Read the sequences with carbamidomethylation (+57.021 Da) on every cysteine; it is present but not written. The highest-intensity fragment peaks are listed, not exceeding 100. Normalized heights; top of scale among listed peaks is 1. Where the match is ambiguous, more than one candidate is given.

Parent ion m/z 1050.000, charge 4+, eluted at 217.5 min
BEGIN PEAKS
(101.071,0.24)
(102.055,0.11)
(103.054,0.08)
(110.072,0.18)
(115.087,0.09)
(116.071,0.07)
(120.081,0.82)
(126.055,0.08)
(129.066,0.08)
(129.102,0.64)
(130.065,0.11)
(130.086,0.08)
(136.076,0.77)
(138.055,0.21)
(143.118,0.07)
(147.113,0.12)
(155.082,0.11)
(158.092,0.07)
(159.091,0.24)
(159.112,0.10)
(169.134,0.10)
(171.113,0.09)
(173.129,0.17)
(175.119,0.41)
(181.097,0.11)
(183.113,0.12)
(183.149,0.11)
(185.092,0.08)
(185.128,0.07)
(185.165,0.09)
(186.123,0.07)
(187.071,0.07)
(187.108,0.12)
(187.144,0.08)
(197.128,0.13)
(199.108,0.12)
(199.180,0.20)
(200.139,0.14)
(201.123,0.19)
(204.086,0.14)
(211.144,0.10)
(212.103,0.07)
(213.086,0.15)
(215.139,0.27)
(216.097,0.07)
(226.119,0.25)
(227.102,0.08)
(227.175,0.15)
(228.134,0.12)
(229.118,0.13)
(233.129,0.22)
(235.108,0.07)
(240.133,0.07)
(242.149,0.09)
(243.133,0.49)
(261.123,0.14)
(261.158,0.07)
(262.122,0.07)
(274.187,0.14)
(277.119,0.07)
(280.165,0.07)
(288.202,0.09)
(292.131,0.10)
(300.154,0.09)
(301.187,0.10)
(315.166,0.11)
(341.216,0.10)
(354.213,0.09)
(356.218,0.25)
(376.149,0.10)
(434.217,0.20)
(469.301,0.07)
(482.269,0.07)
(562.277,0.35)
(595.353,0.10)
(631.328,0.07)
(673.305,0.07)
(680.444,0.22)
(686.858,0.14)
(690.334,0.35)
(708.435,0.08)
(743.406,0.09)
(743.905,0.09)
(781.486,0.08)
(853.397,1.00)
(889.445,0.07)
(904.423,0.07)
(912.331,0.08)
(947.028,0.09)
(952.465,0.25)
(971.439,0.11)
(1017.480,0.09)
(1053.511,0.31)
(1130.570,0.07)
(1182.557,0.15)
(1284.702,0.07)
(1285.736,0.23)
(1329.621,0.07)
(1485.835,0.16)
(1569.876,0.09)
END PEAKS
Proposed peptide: IELLGSYDPQKQLIIEDPYYGNDSDFETVYQQCVR isolated at M+1 (70%) / IELLGSYDPQKQLIIEDPYYGN[Deamidated]DSDFETVYQQCVR (20%)
A deamidated peptide is hard to tell from a heavier isotope of the unmodified one.
Protein: Low molecular weight phosphotyrosine protein phosphatase (ACP1, P24666)
Protein positions: 114-148
What each peak is (top candidate): 101.071 Q immonium | 102.055 E immonium | 120.081 F immonium | 136.076 Y immonium | 143.118 LG-CO internal | 158.092 y1-NH3 | 171.113 LG internal | 173.129 TV-CO internal | 175.119 y1 | 183.113 TV-H2O internal | 185.092 DP-CO internal | 199.180 LL-CO internal | 201.123 TV internal | 213.086 DP internal | 215.139 a2 | 226.119 PQ internal | 227.175 LL internal | 233.129 PY-CO internal | 242.149 QL internal | 243.133 b2 | 261.123 PY internal | 274.187 y2 | 277.119 FE internal | 292.131 YQ internal | 354.213 PQK internal | 356.218 b3 | 376.149 YDP internal | 434.217 y3 | 469.301 b4 | 482.269 PQKQ internal | 562.277 y4 | 595.353 PQKQL internal | 673.305 y5-NH3 | 686.858 b12(2+) | 690.334 y5 | 708.435 PQKQLI internal | 743.406 b13(2+) | 743.905 b13(2+) M+1 | 853.397 y6 | 952.465 y7 | 1053.511 y8 | 1182.557 y9 | 1329.621 y10

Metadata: This one is from Homo sapiens. Sample details: material: peripheral blood mononuclear cells; treatment: inflammatory stimulation plus dexamethasone; extract: cytoplasmic proteins. Digested with trypsin. Fragmentation type: HCD.